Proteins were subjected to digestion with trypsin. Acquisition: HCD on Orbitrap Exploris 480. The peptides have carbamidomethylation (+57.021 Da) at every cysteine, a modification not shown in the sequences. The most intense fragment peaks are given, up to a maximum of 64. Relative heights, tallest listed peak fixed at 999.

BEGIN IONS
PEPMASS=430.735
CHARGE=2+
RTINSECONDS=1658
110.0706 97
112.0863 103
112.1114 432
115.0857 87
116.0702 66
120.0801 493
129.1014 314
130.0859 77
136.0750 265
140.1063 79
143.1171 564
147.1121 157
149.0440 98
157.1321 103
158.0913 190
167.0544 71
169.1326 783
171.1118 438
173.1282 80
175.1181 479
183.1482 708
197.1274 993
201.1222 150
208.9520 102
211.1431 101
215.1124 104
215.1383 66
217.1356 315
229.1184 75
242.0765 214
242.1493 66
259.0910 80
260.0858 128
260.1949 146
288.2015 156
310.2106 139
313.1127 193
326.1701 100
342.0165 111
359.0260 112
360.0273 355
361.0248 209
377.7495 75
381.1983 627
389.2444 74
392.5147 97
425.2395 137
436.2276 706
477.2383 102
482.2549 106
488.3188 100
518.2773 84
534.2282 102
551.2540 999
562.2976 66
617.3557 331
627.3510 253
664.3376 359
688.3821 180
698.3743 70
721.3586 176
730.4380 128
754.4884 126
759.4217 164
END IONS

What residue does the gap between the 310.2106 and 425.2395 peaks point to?
With a residue mass of 115.0269, asparagine (N) with deamidation matches the gap of 115.0289.

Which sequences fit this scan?
VPLN(deam)NFR - very strong, 98%

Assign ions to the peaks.
175.12  y1
436.23  y3
551.25  y4
664.34  y5
381.20  y6^2+
197.13  b2
310.21  b3
425.24  b4
158.09  y1-NH3
534.23  y4-NH3
169.13  a2
183.15  int PL-CO
201.12  int LN(deam)-CO
211.14  int PL
229.12  int LN(deam)
326.17  int PLN(deam)
112.09  immonium R-NH3
120.08  immonium F